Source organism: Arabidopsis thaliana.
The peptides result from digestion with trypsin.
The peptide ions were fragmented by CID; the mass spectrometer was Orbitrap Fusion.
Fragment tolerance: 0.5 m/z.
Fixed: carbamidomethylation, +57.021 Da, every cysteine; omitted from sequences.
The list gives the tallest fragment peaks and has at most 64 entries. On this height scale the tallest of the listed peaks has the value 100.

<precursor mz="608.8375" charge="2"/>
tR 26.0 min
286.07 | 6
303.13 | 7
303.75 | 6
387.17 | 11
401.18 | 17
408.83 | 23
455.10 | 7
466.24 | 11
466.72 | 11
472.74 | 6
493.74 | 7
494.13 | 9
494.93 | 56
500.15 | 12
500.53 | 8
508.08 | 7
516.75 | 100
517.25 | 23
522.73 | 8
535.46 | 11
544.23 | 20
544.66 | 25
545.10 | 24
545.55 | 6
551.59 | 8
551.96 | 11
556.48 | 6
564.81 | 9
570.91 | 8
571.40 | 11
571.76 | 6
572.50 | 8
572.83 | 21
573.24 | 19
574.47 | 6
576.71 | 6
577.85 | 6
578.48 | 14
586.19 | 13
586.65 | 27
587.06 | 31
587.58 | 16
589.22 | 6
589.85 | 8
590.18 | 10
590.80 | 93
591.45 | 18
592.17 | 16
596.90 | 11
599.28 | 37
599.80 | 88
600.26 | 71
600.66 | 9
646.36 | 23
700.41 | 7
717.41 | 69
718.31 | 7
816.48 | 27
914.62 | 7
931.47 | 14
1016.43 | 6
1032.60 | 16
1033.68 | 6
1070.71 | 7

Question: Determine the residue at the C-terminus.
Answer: Lysine, symbol K.

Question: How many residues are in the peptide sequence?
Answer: Residues: 11.

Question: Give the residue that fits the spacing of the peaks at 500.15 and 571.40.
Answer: Gap 71.25: alanine (A), residue mass 71.04.

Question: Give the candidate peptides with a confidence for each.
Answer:
- AITDVATNQRK [confident, 99%]

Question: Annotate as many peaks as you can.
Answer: {"y9++": 516.75, "precursor-H2O++": 599.80, "y6": 717.41, "y7": 816.48, "y5": 646.36, "y7++": 408.83, "y10++": 573.24, "b4": 401.18, "y9": 1032.60, "y8": 931.47, "b5": 500.15, "b6": 571.40, "y8++": 466.24, "y6 isotope": 718.31, "y2": 303.13, "y6-NH3": 700.41, "y9 isotope": 1033.68}